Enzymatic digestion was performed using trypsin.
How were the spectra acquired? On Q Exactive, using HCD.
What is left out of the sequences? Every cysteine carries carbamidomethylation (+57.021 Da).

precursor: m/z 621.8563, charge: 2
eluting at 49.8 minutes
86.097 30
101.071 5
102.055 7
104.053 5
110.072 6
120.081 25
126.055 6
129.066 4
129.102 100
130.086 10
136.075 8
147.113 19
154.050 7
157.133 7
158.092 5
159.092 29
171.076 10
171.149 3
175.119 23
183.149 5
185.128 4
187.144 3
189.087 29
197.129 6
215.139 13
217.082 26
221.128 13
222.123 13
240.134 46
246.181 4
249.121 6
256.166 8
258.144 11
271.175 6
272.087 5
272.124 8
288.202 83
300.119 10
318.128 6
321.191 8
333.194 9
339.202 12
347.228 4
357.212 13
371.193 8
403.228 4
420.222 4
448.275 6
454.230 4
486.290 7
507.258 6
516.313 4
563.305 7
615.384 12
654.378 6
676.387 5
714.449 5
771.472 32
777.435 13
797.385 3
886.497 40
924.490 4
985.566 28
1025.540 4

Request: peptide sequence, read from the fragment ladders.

The precursor ion at m/z 621.8563 carries charge 2+, so its neutral mass is 1241.698 Da.

Take water plus a proton (19.018) as the start and read the y series from the C-terminus:
y1 175.119: +156.101 = R
y2 288.202: +113.083 = L/I
y3 403.228: +115.026 = D
y4 516.313: +113.085 = L/I
y5 615.384: +99.071 = V
y6 714.449: +99.065 = V
y7 771.472: +57.023 = G
y8 886.497: +115.025 = D
y9 985.566: +99.069 = V
MH+ - last y ion: 257.14 = a gap consistent with E + K, or R + T

b series (read from the N-terminus; start 1.007, a proton):
b2 258.144: +257.137 = a gap consistent with E + K, or R + T
b3 357.212: +99.068 = V

From these steps alone: <257.137>VDGVVLDLR. Mass does not tell L from I, so L stands for either.

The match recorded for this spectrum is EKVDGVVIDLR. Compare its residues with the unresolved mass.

EK weighs 257.138, for the gap of 257.137.
The whole peptide comes to 1241.698 Da, against 1241.698 measured.

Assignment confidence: 99%
Identified fragments: y2 288.202, b2-H2O 240.134, y8 886.497, y7 771.472, immonium L/I 86.097, y9 985.566, y1 175.119, b3 357.212, y5 615.384, b3-H2O 339.202, b2 258.144, internal GVV 256.166, internal VDG 272.124, internal VDGV 371.193, a1 102.055, y2-NH3 271.175, y6 714.449, y1-NH3 158.092, y3 403.228, b4-H2O 454.230, y4 516.313